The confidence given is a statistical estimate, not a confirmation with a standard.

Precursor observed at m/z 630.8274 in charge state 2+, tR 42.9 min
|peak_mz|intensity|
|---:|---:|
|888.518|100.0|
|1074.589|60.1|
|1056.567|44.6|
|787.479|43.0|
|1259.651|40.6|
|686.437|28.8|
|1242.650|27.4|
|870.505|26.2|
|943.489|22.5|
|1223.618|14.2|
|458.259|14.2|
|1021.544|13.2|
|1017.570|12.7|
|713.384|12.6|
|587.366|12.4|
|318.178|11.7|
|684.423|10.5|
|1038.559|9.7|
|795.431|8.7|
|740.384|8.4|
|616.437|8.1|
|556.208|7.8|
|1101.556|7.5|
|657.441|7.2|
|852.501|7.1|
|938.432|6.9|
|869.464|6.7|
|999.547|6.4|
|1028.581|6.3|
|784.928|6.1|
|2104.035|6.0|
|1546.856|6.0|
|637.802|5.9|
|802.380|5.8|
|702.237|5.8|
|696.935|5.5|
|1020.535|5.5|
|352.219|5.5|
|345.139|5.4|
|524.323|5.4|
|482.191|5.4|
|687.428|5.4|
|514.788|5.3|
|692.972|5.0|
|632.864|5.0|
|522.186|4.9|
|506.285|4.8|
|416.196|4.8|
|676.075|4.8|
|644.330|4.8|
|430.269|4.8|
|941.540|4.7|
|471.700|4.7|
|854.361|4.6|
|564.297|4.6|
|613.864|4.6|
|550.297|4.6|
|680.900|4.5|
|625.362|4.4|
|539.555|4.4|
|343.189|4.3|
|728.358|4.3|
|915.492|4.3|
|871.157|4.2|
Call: GEGETTVRLLW
Posterior probability: 0.99
Competing matches: none close
Modified residues: none
Monoisotopic mass: 1259.6510 Da
Organism: Homo sapiens
What each peak is: 318.178 -> y2, 587.366 -> y4, 686.437 -> y5, 787.479 -> y6, 870.505 -> y7-H2O, 888.518 -> y7, 915.492 -> a9, 943.489 -> b9, 999.547 -> y8-H2O, 1017.570 -> y8, 1028.581 -> a10, 1038.559 -> b10-H2O, 1056.567 -> b10, 1074.589 -> y9

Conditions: Sample origin: Homo sapiens. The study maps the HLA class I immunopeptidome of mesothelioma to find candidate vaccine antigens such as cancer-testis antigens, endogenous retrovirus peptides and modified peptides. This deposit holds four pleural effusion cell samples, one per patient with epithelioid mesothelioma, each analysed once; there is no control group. Conditions of this sample: material: pleural effusion cells; clinical group: epithelioid malignant pleural mesothelioma; extract: HLA class I peptides (W6/32 immunoprecipitation). Enzyme: none (no digestion step). Note that the instrument was Bruker Daltonics timsTOF series.